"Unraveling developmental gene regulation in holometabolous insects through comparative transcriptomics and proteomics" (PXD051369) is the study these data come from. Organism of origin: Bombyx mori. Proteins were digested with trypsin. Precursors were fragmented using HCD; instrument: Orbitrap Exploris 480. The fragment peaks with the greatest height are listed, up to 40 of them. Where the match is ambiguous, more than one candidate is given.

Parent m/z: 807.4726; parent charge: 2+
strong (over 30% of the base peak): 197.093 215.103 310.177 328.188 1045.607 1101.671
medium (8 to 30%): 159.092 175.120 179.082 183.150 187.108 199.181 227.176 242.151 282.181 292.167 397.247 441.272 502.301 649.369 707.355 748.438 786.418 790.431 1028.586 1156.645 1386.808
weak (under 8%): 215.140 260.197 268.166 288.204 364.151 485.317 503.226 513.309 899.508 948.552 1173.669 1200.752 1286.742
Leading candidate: (+42.01)-ATILQPSLVFNQIK [strong, 90%]
Precursor error: +7.3 ppm
Organism: Bombyx mori
Stretches of unproven order: A1-T2, S7-L8, N11-Q12, I13-K14
Peak labels:
a2 187.108
b2-H2O 197.093
internal-IL-CO 199.181
b2 215.103
internal-TI 215.140
internal-IL 227.176
internal-LQ 242.151
y2 260.197
b3-H2O 310.177
b3 328.188
internal-PSLV 397.247
b4 441.272
y4 502.301
y5 649.369
y6 748.438
y8 948.552
y9-NH3 1028.586
y9 1045.607
y10-NH3 1156.645
y10 1173.669
y11 1286.742